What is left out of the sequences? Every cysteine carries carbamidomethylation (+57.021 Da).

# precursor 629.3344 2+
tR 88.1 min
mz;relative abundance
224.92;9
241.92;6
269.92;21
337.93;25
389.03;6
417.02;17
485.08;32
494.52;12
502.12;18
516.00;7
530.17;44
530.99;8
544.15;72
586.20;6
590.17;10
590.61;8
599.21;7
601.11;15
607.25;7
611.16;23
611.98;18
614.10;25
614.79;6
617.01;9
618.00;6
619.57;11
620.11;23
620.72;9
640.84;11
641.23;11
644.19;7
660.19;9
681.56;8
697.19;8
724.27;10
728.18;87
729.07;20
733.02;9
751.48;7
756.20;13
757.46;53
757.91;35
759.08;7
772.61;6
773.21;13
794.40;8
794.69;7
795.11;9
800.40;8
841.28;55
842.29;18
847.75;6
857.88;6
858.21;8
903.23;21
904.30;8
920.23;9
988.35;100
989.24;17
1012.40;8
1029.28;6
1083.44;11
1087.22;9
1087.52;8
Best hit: GLVFLNEFYR - 99%
Modifications: none | Theoretical neutral mass: 1256.6554 Da | Intensity explained: 64% | Bond coverage: 8 of 9 | Precursor neutral mass: 1256.654 Da | Order not shown by the fragments: G1-L2
Interpreted peaks:
ion	m/z
a3	241.92
b3	269.92
y2	337.93
a4	389.03
b4	417.02
y3	485.08
y7²⁺	494.52
a5	502.12
b5	530.17
b5 M+1	530.99
y8²⁺	544.15
y4	614.10
parent-H2O²⁺	620.11
b6	644.19
y5	728.18
y5 M+1	729.07
b7-NH3	756.20
b7	773.21
y6	841.28
y6 M+1	842.29
b8-NH3	903.23
b8-NH3 M+1	904.30
b8	920.23
y7	988.35
y7 M+1	989.24
b9	1083.44
y8	1087.52

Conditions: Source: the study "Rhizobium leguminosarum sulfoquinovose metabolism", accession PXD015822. The biological source of the sample is Rhizobium cf. leguminosarum. The sample: material: whole cell lysate; treatment: sulfoquinovose. The digestion used trypsin. Setup: LTQ Orbitrap Elite, CID. Fragment masses are of low resolution, good to about 0.5 m/z.